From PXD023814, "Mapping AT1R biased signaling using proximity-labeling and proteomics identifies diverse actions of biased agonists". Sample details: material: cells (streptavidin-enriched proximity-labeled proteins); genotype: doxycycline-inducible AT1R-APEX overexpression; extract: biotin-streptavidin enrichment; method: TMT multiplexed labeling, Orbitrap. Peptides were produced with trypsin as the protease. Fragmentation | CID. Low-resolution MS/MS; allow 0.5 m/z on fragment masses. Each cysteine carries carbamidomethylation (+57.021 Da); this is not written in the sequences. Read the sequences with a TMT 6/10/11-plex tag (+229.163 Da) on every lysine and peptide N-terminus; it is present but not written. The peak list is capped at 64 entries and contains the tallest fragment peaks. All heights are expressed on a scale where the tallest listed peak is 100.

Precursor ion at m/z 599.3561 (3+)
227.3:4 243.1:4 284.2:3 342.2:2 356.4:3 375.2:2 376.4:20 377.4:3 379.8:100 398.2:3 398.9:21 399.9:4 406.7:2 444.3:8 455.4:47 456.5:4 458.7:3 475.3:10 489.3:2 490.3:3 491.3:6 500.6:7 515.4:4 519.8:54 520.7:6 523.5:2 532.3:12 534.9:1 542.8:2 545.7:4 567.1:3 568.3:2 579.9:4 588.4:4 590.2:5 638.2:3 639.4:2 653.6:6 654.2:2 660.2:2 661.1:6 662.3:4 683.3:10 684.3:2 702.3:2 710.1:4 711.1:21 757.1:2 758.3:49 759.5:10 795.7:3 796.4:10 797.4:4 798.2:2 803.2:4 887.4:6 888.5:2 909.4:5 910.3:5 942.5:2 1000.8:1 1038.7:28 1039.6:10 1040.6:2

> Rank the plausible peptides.
DPQILLEPEGVK [secure]

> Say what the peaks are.
379.8 [y5(2+)], 519.8 [b7(2+)], 758.3 [y5], 455.4 [b6(2+)], 1038.7 [b7], 398.9 [b5(2+)], 711.1 [b11(2+)], 376.4 [y1], 532.3 [y3], 759.5 [y5 13C], 796.4 [b5], 1039.6 [b7 13C], 683.3 [b4], 475.3 [y2], 444.3 [y6(2+)], 887.4 [y6], 909.4 [b6], 797.4 [b5 13C], 377.4 [y1 13C], 684.3 [b4 13C], 888.5 [y6 13C]

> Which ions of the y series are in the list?
y1, y2, y3, y5 and y6.

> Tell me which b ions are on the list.
b4, b5, b6, b7 and b11.

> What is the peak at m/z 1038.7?
Peak m/z 1038.7 -> b7: the first 7 residues (DPQILLE), charge 1+.